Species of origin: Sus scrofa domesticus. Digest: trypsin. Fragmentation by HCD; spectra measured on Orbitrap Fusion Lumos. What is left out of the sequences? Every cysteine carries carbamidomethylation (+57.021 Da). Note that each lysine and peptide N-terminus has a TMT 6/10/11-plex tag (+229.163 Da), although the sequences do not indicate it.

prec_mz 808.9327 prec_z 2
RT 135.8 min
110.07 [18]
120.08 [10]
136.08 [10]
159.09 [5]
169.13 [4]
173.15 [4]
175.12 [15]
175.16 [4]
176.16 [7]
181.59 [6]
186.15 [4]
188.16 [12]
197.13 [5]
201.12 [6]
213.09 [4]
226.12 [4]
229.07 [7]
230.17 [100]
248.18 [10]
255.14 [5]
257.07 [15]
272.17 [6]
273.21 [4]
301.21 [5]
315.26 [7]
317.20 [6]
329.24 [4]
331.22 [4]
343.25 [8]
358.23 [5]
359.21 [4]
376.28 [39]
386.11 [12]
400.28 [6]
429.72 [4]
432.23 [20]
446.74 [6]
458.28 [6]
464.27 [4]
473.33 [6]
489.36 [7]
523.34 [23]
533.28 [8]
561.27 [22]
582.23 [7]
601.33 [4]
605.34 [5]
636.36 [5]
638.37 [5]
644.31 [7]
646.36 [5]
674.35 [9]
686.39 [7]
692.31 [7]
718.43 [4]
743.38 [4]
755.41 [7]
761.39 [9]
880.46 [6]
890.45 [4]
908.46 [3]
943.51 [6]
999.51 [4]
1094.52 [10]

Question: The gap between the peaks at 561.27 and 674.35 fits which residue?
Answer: The difference is 113.08, which corresponds to leucine or isoleucine (L/I), residue mass 113.08.

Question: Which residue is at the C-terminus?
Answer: Lysine, K.

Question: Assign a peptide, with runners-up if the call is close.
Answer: SDEISFADFK
Probability: 99%
Other possibilities: nothing close

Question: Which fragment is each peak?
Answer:
tag ion	230.17
y1	376.28
y2	523.34
b3	561.27
b2	432.23
b8	1094.52
F immonium	120.08
b5	761.39
b4	674.35
a3	533.28
a6	880.46
y6	943.51
b1	317.20
a4	646.36
y3	638.37
b6-H2O	890.45
b5-H2O	743.38
b6	908.46

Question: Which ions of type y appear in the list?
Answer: y1, y2, y3 and y6.

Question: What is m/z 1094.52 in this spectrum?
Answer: m/z 1094.52 is b8: the first 8 residues (SDEISFAD), charge 1+.

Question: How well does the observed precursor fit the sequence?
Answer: Calculation gives m/z 808.9322, hence an error of +0.6 ppm.

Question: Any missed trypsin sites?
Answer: No, none.